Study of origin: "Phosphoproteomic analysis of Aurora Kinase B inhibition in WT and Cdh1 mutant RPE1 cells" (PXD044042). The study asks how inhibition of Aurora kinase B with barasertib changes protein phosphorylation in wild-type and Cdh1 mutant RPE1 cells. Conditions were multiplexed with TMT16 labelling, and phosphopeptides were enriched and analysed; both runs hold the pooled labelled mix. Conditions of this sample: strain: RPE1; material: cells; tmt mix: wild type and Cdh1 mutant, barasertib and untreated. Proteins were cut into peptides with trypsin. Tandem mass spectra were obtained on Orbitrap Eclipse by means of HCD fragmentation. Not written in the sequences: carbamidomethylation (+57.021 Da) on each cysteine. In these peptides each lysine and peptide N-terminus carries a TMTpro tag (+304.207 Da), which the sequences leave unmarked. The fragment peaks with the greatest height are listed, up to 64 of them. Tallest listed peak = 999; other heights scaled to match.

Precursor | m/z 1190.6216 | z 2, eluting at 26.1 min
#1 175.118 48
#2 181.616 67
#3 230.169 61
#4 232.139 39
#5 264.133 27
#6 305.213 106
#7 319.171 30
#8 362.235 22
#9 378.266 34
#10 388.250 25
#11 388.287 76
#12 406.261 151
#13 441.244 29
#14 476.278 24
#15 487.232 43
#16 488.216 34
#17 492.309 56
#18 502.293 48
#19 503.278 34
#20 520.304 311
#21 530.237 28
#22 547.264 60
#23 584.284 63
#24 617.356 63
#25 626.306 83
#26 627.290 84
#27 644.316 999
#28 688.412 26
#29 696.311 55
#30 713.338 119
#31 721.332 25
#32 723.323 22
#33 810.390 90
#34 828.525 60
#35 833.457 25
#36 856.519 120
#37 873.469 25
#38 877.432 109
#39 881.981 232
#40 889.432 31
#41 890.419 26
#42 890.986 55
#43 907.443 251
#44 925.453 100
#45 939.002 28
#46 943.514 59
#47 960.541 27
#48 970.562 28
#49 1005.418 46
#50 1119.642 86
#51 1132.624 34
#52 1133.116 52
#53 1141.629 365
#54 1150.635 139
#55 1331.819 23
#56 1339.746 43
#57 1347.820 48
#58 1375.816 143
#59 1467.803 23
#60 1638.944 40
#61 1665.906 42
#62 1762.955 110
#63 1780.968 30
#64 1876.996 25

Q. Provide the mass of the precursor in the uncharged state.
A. In daltons, 2379.229, from (m/z − 1.00728) × 2.

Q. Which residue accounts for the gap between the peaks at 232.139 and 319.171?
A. The two peaks differ by 87.032; this matches serine (S), residue mass 87.032.

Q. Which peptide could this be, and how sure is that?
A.
1) TNPPTQKPPS(ph)PPMSGR	confident

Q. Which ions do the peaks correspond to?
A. {"y1": 175.118, "y2": 232.139, "y3": 319.171, "y5": 547.264, "y6": 644.316, "y9": 1005.418, "b1": 406.261, "b2": 520.304, "b3": 617.356, "b6": 943.514, "b7": 1375.816, "y5-NH3": 530.237, "y6-H2O": 626.306, "y6-NH3": 627.290, "y7-H3PO4": 713.338, "y8-H3PO4": 810.390, "y9-H3PO4": 907.443, "y10-H3PO4": 1339.746, "y11-H3PO4": 1467.803, "y13-H3PO4": 1665.906, "y13-H3PO4 2+": 833.457, "y14-H3PO4": 1762.955, "y14-H3PO4 2+": 881.981, "y15-H3PO4": 1876.996, "y15-H3PO4 2+": 939.002, "b2-H2O": 502.293, "b2-NH3": 503.278, "b10-H3PO4": 1638.944, "a1": 378.266, "a2": 492.309, "a7": 1347.820, "prec-H3PO4 2+": 1141.629, "PPTQK internal": 856.519, "tag ion": 305.213}

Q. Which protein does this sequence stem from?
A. Abl interactor 1 (ABI1, Q8IZP0), residues 174 to 189.